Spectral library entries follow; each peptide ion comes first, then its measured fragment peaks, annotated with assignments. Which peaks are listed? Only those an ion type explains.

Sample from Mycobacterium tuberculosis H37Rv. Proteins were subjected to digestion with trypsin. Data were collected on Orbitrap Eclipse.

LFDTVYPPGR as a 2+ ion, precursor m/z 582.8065
120.0808 45 immonium F
136.0757 20 immonium Y
175.1187 32 y1
233.1653 54 a2
235.1080 11 internal FD-28
261.1606 13 b2
263.1031 14 internal FD
329.1935 11 y3
346.1398 17 internal FDT-18
364.1510 12 internal FDT
376.1870 10 b3
409.2231 13 y4-17
426.2474 85 y4
459.2235 10 b4-18
589.3118 100 y5
688.3809 29 y6
789.4290 36 y7
904.4541 79 y8
Match probability: 0.99

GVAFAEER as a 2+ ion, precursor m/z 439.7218
120.0807 100 immonium F
129.1021 61 a2
157.0968 11 b2
175.1189 40 y1
304.1645 11 y2
504.2440 25 y4
651.3133 18 y5
722.3497 37 y6
Match probability: 0.99